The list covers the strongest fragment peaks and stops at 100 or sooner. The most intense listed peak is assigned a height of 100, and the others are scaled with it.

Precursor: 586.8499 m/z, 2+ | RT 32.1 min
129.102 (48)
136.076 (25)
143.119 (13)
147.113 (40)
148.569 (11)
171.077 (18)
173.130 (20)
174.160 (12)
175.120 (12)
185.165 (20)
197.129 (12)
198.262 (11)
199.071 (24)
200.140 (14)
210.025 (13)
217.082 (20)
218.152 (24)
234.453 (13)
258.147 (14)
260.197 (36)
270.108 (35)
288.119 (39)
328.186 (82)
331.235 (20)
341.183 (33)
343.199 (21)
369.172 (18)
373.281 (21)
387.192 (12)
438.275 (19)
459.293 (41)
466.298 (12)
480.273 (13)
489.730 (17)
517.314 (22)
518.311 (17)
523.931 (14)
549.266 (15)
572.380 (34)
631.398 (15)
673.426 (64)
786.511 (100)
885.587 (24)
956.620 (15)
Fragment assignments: 147.113 y1 +K, 218.152 y2 +A, 331.235 y3 +I, 459.293 y5 +GA, 572.380 y6 +L, 673.426 y7 +T, 786.511 y8 +L, 885.587 y9 +V, 956.620 y10 +A, 217.082 b2 +ES, 288.119 b3 +A, 387.192 b4 +V, 129.102 y1-H2O, 200.140 y2-H2O, 199.071 b2-H2O, 270.108 b3-H2O, 369.172 b4-H2O, 258.147 internal SAV, 343.199 internal TLGA
Best candidate: ESAVLTLGAIAK (confidence 99%)
Elemental formula: C52H93N13O17
Precursor error: +3.4 ppm
Share of listed intensity explained: 55%
Bond coverage: 9 of 11
Residues the ladder does not order: E1-S2, G8-A9

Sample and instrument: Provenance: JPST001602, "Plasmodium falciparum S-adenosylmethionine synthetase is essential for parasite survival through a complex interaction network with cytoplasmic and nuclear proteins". The digesting enzyme was trypsin. The spectra were recorded with HCD fragmentation.